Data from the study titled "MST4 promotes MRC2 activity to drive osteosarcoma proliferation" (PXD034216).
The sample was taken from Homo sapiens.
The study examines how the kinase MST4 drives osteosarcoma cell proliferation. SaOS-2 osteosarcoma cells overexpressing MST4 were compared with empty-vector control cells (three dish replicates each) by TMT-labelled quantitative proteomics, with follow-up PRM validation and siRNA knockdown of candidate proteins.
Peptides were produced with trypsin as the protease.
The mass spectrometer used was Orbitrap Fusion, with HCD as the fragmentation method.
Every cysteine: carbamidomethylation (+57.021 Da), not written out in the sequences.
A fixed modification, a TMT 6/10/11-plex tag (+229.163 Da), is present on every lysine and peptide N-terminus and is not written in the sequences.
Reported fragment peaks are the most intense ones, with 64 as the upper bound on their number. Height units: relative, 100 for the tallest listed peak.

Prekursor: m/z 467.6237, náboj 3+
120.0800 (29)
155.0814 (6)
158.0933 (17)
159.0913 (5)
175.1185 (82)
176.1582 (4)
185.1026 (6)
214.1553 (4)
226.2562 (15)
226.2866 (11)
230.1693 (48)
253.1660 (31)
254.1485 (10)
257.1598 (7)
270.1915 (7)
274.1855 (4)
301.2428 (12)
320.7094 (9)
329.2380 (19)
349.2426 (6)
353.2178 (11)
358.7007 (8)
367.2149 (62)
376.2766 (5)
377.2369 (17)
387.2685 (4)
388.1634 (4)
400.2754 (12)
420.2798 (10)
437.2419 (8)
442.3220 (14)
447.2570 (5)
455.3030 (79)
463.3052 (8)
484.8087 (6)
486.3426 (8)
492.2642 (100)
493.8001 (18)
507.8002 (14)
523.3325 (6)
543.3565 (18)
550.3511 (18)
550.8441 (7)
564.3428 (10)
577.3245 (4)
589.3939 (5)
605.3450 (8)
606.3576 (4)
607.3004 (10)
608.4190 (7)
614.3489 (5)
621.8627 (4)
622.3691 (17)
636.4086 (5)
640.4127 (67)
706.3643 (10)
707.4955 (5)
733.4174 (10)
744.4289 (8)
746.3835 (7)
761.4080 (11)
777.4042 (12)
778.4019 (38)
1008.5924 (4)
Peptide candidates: {"FDLRPGVIVR": "99%"}
Theoretical neutral mass: 1399.8503 Da; Error: -0.7 ppm; Intensity explained: 54%; Bond coverage: 9 of 9; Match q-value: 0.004; Observed mass: 1399.849 Da; Residues the ladder does not order: none
Peak identities: 175.1185: y1; 274.1855: y2; 387.2685: y3; 486.3426: y4; 543.3565: y5; 640.4127: y6; 320.7094: y6^2+; 455.3030: y8^2+; 377.2369: b1; 492.2642: b2; 605.3450: b3; 507.8002: b7^2+; 564.3428: b8^2+; 158.0933: y1-17; 257.1598: y2-17; 744.4289: b4-17; 349.2426: a1; 155.0814: internal-PG; 254.1485: internal-PGV; 270.1915: internal-LR; 120.0800: immonium F; 230.1693: intact tag